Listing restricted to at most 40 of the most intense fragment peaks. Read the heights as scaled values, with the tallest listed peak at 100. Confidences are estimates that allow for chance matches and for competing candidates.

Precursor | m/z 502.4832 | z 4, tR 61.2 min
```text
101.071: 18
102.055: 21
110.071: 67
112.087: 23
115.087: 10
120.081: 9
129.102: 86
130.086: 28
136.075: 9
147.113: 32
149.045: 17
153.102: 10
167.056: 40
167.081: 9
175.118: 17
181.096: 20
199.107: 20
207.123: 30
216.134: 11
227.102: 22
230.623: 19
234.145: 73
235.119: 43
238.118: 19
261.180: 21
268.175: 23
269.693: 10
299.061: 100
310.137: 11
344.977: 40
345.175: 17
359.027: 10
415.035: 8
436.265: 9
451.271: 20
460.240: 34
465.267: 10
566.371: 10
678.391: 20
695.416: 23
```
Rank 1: KRVS[Phospho]LEPHQGPGT[Phospho]PESK, probability 0.90
PTMs: phosphorylation on S4 and phosphorylation on T13
Formula: C79H133N25O32P2
Calculated mass: 2005.9024 Da
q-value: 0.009
Protein's organism: Homo sapiens
Measured neutral mass: 2005.904 Da
Ion assignments:
mz,ion
129.102,y1-H2O
234.145,y2
110.071,Imm-H
460.240,y4
147.113,y1
130.086,y1-NH3
695.416,b6-H3PO4
268.175,b2-NH3
112.087,Imm-R-NH3
102.055,Imm-E
230.623,y4++
101.071,Imm-Q
345.175,y3-H2O
216.134,y2-H2O
566.371,b5-H3PO4
465.267,b8-H3PO4++

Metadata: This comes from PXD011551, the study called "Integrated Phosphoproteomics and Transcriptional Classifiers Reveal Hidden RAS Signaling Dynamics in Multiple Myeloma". Source organism: Homo sapiens. Proteins were digested with trypsin. The fragmentation method was HCD, and the measurements were made on Q Exactive Plus.